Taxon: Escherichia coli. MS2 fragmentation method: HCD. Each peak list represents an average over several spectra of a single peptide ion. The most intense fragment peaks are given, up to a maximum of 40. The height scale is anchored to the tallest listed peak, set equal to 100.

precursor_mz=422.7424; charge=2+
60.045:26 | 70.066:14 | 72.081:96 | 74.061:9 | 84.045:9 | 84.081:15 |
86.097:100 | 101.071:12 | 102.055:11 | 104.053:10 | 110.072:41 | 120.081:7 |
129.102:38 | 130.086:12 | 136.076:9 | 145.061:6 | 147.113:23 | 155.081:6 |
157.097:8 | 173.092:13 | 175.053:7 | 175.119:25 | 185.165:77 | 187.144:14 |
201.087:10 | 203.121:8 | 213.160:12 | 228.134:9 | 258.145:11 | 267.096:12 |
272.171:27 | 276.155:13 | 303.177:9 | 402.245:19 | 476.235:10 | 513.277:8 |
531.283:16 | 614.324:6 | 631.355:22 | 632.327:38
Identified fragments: 147.113 (y(1)), 276.155 (y(2)), 476.235 (y(4)), 632.327 (y(6)), 213.160 (b(2)), 129.102 (y(1)-H2O), 130.086 (y(1)-NH3), 258.145 (y(2)-H2O), 185.165 (a(2)), 157.097 (int GV), 173.092 (int AE-CO), 201.087 (int AE), 228.134 (int GVA), 72.081 (Imm-V), 84.045 (Imm-E-H2O), 84.081 (Imm-K-NH3), 86.097 (Imm-L/I), 102.055 (Imm-E)
Proposed sequence: VIGVAEEK (confidence 99%)
Mods: none
Chemical formula: C37H65N9O13
Bonds covered: 4 of 7
Source protein: Macrolide export ATP-binding/permease protein MacB (macB, P75831)
Organism: Escherichia coli